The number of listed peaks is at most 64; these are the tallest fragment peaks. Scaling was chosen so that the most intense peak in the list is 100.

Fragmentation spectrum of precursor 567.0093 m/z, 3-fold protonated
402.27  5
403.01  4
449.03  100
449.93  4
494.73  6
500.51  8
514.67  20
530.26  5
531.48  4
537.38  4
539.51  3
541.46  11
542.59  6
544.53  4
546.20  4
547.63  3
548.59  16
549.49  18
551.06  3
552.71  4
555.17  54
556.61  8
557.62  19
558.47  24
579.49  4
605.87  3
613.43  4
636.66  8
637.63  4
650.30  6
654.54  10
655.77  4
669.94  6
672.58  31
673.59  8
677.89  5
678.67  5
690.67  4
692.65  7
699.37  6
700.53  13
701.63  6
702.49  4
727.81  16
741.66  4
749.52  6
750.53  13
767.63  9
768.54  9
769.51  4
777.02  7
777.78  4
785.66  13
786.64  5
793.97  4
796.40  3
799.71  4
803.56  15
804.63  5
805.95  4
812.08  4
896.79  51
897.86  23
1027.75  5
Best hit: ISTVSAIMPVLELVVK
Match confidence: high, 90%
Modifications: none
Intensity explained: 47%
Backbone bonds with an ion: 5 of 15
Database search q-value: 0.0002
Peaks accounted for:
402.27  5 [?]
403.01  4 [?]
449.03  100 [y8++]
449.93  4 [?]
494.73  6 [?]
500.51  8 [?]
514.67  20 [y9++]
530.26  5 [?]
531.48  4 [?]
537.38  4 [?]
539.51  3 [?]
541.46  11 [b6-H2O]
542.59  6 [?]
544.53  4 [?]
546.20  4 [?]
547.63  3 [?]
548.59  16 [?]
549.49  18 [?]
551.06  3 [?]
552.71  4 [?]
555.17  54 [?]
556.61  8 [?]
557.62  19 [?]
558.47  24 [?]
579.49  4 [?]
605.87  3 [?]
613.43  4 [?]
636.66  8 [?]
637.63  4 [?]
650.30  6 [?]
654.54  10 [b7-H2O]
655.77  4 [?]
669.94  6 [?]
672.58  31 [b7]
673.59  8 [b7 isotope]
677.89  5 [?]
678.67  5 [?]
690.67  4 [?]
692.65  7 [?]
699.37  6 [?]
700.53  13 [y6]
701.63  6 [y6 isotope]
702.49  4 [?]
727.81  16 [b14++]
741.66  4 [?]
749.52  6 [?]
750.53  13 [?]
767.63  9 [?]
768.54  9 [?]
769.51  4 [?]
777.02  7 [?]
777.78  4 [?]
785.66  13 [?]
786.64  5 [?]
793.97  4 [?]
796.40  3 [?]
799.71  4 [y7]
803.56  15 [b8]
804.63  5 [b8 isotope]
805.95  4 [?]
812.08  4 [?]
896.79  51 [y8]
897.86  23 [y8 isotope]
1027.75  5 [y9]

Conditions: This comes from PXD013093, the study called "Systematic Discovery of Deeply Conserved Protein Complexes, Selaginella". Source species: Selaginella moellendorffii. Experimental condition: run type: fraction series; material: green tissue; extract: native protein extract, size exclusion chromatography; fraction: SEC fraction 23. Digest: trypsin. Which instrument? Orbitrap Fusion Lumos. MS2 resolution: low (0.5 m/z tolerance).